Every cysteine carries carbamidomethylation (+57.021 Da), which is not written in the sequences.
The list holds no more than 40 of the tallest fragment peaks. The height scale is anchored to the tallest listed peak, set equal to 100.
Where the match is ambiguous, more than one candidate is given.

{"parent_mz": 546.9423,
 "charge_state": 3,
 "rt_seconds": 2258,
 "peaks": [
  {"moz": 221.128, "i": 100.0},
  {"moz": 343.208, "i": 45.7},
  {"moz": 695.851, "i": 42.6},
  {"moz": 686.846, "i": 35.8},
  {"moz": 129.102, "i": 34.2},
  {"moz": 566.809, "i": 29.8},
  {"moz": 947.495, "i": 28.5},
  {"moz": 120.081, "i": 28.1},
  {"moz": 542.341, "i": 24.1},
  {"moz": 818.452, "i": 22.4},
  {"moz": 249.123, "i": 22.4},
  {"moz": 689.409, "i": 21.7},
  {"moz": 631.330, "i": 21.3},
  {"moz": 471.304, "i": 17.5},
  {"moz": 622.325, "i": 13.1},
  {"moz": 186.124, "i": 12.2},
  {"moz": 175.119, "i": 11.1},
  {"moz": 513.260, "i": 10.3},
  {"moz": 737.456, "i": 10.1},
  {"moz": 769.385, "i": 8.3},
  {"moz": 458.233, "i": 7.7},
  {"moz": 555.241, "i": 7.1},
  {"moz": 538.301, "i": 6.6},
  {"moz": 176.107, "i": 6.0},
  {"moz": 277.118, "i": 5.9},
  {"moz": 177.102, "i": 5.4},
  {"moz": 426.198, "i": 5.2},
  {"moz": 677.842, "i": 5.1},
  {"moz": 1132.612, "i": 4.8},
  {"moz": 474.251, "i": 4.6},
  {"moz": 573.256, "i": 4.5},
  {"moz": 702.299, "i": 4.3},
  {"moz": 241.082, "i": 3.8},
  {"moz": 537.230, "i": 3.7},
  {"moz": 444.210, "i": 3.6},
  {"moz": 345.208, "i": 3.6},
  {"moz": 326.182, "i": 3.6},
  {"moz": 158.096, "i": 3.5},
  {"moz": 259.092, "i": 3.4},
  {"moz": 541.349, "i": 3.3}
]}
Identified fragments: 175.119 is y1 | 343.208 is y3 | 471.304 is y4 | 542.341 is y5 | 689.409 is y6 | 345.208 is y6^2 | 818.452 is y7 | 947.495 is y8 | 474.251 is y8^2 | 538.301 is y9^2 | 1132.612 is y10 | 566.809 is y10^2 | 631.330 is y11^2 | 695.851 is y12^2 | 769.385 is y13^2 | 513.260 is y13^3 | 249.123 is b2 | 326.182 is y3-17 | 622.325 is y11-18^2 | 686.846 is y12-18^2 | 221.128 is a2 | 186.124 is int. GK | 241.082 is int. EE-18 | 259.092 is int. EE | 277.118 is int. FE | 444.210 is int. EEGK | 120.081 is immonium F
Assignment: TFEEGKEEFAKPAR - 99%
Error: +0.1 ppm; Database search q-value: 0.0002; Species: Segatella baroniae; Precursor neutral mass: 1637.805 Da

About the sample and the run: Species sampled: Segatella baroniae B14. Protein extraction, SDS-PAGE, in-gel tryptic digest, STAGE tips; nano-LC (C18, 110 min gradient) on Q Exactive HF-X, label-free quantification with MaxQuant. Recorded for this sample: strain: B14; material: cells; medium: M2-B. Protease used: trypsin. Ions fragmented via HCD.